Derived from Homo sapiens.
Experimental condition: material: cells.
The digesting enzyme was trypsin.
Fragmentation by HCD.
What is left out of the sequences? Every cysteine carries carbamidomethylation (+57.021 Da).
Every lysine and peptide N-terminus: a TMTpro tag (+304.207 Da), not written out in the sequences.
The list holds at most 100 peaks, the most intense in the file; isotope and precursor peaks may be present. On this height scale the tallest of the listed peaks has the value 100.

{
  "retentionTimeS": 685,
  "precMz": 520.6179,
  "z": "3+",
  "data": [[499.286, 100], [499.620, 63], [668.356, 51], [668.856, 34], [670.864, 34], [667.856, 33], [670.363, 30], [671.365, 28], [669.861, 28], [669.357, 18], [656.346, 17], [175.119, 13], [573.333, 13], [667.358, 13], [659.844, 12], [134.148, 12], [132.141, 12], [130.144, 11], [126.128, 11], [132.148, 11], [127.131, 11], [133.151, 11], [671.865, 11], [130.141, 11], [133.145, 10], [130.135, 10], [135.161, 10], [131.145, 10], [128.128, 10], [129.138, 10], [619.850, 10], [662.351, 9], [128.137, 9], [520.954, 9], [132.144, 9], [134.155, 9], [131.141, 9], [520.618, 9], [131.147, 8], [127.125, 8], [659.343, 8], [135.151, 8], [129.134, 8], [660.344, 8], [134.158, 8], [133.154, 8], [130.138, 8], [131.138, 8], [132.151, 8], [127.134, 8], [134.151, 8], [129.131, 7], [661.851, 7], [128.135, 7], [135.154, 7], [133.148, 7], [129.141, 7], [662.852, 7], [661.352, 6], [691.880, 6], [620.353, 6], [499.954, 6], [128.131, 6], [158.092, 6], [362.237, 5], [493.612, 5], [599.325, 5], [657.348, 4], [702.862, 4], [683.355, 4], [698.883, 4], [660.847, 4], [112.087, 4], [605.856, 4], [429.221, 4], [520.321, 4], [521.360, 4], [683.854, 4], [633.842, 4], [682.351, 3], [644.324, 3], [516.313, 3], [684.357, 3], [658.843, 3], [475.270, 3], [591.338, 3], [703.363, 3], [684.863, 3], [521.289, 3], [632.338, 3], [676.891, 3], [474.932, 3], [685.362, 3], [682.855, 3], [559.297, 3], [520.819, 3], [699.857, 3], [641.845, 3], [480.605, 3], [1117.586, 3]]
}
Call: GPGGPR[Methyl]GGLGGGM[Oxidation]R - low
Fragment assignments:
mz,ion
112.09,immonium R-NH3
126.13,tag reporter
127.13,tag reporter
127.13,tag reporter
127.13,tag reporter
128.13,tag reporter
128.13,tag reporter
128.14,tag reporter
128.14,tag reporter
129.13,tag reporter
129.13,tag reporter
129.14,tag reporter
129.14,tag reporter
130.14,tag reporter
130.14,tag reporter
130.14,tag reporter
130.14,tag reporter
131.14,tag reporter
131.14,tag reporter
131.15,tag reporter
131.15,tag reporter
132.14,tag reporter
132.14,tag reporter
132.15,tag reporter
132.15,tag reporter
133.15,tag reporter
133.15,tag reporter
133.15,tag reporter
133.15,tag reporter
134.15,tag reporter
134.15,tag reporter
134.16,tag reporter
134.16,tag reporter
135.15,tag reporter
135.15,tag reporter
135.16,tag reporter
158.09,y1-NH3
175.12,y1
362.24,b1
429.22,y5-CH4SO
499.29,precursor-CH4SO^3
499.62,precursor-CH4SO^3 M+1
499.95,precursor-CH4SO^3 M+2
516.31,b3
520.62,precursor^3
520.95,precursor^3 M+1
521.29,precursor^3 M+2
573.33,b4
591.34,b11^2
599.33,y7-CH4SO
619.85,b12^2
620.35,b12^2 M+1
656.35,y8-CH4SO
657.35,y8-CH4SO M+1